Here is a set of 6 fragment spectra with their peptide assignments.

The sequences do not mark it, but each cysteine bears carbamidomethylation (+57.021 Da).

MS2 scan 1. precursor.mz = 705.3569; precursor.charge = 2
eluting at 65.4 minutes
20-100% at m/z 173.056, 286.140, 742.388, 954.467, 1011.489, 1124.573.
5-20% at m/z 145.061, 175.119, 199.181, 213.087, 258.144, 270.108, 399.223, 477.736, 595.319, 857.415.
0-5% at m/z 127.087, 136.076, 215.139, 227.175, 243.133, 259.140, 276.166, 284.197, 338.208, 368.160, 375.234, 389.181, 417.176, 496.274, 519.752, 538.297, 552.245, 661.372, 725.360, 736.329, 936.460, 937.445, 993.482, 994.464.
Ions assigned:
ion	m/z
Imm-Y	136.08
a_1	145.06
b_1	173.06
y_1	175.12
int(LL-CO)	199.18
int(PD)	213.09
int(LL)	227.18
a_2	258.14
y_2-NH3	259.14
int(GPD)	270.11
y_2	276.17
int(LLG)	284.20
b_2	286.14
int(FGY)	368.16
y_3	375.23
b_3	399.22
int(GPDF)	417.18
y_8^2	477.74
y_4	538.30
y_5	595.32
y_6-NH3	725.36
y_6	742.39
y_7	857.42
y_8-H2O	936.46
y_8-NH3	937.45
y_8	954.47
y_9-H2O	993.48
y_9-NH3	994.46
y_9	1011.49
y_10	1124.57
Interpretation: (+43.01)-ELLGPDFGYVTR (0.99)

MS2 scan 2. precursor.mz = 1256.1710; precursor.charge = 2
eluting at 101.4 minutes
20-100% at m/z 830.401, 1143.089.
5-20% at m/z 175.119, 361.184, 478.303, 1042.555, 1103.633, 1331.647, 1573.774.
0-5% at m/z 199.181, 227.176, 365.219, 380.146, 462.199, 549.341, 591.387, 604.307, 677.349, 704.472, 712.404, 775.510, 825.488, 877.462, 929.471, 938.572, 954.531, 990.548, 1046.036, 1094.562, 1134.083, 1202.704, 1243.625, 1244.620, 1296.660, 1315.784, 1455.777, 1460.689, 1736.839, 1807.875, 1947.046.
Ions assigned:
ion	m/z
y_1	175.12
a_2	199.18
b_2	227.18
y_3	361.18
int(LPPG)	365.22
b_5	478.30
int(PPGLLA)	549.34
b_6	591.39
y_5	604.31
b_7	704.47
b_8	775.51
y_7	830.40
y_8	929.47
b_9	938.57
y_9	1042.56
y_19^2	1046.04
y_20^2	1094.56
y_21-H2O^2	1134.08
y_21^2	1143.09
y_11	1244.62
y_12	1331.65
y_13	1460.69
y_14	1573.77
y_15	1736.84
y_16	1807.88
Interpretation: ILPPGLLAYLESSDLVPEKDADR (0.99)

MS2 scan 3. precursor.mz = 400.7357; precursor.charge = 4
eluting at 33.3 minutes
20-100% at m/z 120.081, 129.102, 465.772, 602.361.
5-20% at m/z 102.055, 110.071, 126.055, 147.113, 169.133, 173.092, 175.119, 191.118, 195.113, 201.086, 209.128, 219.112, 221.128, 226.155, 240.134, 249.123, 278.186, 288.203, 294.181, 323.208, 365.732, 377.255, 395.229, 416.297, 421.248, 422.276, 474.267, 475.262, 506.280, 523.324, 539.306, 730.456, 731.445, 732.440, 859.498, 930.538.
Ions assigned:
ion	m/z
Imm-E	102.06
Imm-F	120.08
y_1-H2O	129.10
y_1	147.11
int(AE-CO)	173.09
int(FA-CO)	191.12
int(PP)	195.11
int(AE)	201.09
b_2-NH3	209.13
int(FA)	219.11
int(TF-CO)	221.13
b_2	226.16
int(TF)	249.12
int(PPV)	294.18
b_3	323.21
y_6^2	365.73
int(PPVT)	395.23
y_3	416.30
y_7-H2O^2	421.25
b_4	422.28
y_8^2	465.77
b_5	523.32
y_9^2	539.31
y_5	602.36
y_6	730.46
y_7	859.50
y_8	930.54
Interpretation: KPPVTFAEKGELRK (0.99)

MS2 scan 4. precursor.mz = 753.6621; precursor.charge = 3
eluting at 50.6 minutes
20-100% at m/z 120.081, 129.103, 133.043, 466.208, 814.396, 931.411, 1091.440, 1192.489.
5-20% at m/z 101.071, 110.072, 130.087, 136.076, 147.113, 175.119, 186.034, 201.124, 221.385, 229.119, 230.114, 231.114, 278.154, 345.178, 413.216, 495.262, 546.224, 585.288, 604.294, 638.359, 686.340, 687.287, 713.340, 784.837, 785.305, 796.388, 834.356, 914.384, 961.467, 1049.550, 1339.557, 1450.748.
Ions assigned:
ion	m/z
Imm-Q	101.07
Imm-H	110.07
Imm-F	120.08
y_1-H2O	129.10
y_1-NH3	130.09
Imm-C(cam)	133.04
y_1	147.11
int(TQ)	230.11
y_3	413.22
y_7^2	466.21
y_8^2	546.22
y_5	687.29
y_12^2	784.84
int(PFCNHE)	785.31
y_6	834.36
y_7-NH3	914.38
y_7	931.41
y_8	1091.44
y_9	1192.49
y_10	1339.56
Interpretation: (+42.01)-M(+15.99)TGTLETQFTCPFCNHEK (0.90)

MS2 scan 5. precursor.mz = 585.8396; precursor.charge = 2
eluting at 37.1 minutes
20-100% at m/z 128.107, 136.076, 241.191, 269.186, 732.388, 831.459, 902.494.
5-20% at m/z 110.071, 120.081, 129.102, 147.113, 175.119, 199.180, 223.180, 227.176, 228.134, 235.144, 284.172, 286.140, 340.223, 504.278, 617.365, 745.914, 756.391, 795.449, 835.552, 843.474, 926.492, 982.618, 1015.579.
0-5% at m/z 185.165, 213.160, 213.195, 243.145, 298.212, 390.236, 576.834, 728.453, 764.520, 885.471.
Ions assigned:
ion	m/z
a_1	128.11
y_1-H2O	129.10
y_1	147.11
int(IN)	228.13
a_2	241.19
int(NK)	243.15
b_2	269.19
int(AVD)	286.14
b_3	340.22
y_3	390.24
y_4	504.28
precursor-H2O^2	576.83
y_5	617.37
y_6	732.39
y_7	831.46
y_8-NH3	885.47
y_8	902.49
y_9	1015.58
Interpretation: (+42.01)-IIAVDINKDK (0.99)

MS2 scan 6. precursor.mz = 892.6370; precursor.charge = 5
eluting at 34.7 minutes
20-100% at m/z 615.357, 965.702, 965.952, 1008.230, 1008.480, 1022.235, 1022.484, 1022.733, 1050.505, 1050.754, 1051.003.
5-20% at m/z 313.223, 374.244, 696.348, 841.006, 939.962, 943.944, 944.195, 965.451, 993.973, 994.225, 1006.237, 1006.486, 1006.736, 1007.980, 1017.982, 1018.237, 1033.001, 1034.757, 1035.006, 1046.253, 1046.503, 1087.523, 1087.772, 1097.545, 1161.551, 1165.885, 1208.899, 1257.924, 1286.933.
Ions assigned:
ion	m/z
b_3	374.24
y_5	615.36
y_11^2	696.35
y_16^2	939.96
y_17^2	1033.00
y_19^2	1161.55
y_29^3	1165.89
y_30^3	1208.90
y_31^3	1257.92
y_32^3	1286.93
Interpretation: LFIGGLSFETTDESLRSHFEQWGTLTDCVVM(+15.99)RDPNTKR (0.90)

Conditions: The sample was taken from Homo sapiens. The protein sample was treated with trypsin for digestion. The data were collected using HCD fragmentation.